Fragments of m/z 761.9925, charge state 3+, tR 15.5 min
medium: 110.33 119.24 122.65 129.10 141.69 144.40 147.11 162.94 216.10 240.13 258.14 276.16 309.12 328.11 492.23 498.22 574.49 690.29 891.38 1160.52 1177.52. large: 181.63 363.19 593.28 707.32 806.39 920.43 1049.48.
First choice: EKEESSSNESQENVNTESEK
Confidence in the match: 99%
PTMs: none; Chemical formula: C88H142N26O45; Precursor mass error: -2.9 ppm; Share of listed intensity explained: 78%; Bonds covered: 13 of 19; Observed mass: 2282.956 Da
Fragment ions: y(1) at 147.11; y(2) at 276.16; y(3) at 363.19; y(4) at 492.23; y(5) at 593.28; y(6) at 707.32; y(7) at 806.39; y(8) at 920.43; y(9) at 1049.48; y(10) at 1177.52; b(2) at 258.14; b(6) at 690.29; b(8) at 891.38; y(1)-H2O at 129.10; y(10)-NH3 at 1160.52; b(2)-H2O at 240.13; b(4)-H2O at 498.22; SQ internal at 216.10

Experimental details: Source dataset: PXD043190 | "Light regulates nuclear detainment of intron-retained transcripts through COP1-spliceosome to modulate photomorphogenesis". Species of origin: Arabidopsis thaliana. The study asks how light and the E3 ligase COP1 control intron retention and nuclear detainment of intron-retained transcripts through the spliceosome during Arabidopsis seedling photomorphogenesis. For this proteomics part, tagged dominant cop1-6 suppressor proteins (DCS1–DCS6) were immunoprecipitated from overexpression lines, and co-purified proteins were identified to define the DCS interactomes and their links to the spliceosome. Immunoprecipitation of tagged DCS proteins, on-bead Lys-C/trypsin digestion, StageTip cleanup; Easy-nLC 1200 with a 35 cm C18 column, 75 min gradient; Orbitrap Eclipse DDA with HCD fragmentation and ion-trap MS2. Experimental condition: genotype: DCS2 overexpression (YFP tag); treatment: immunoprecipitation bait DCS2 (YFP tag). Digestion of the proteins employed trypsin. The fragmentation method was HCD.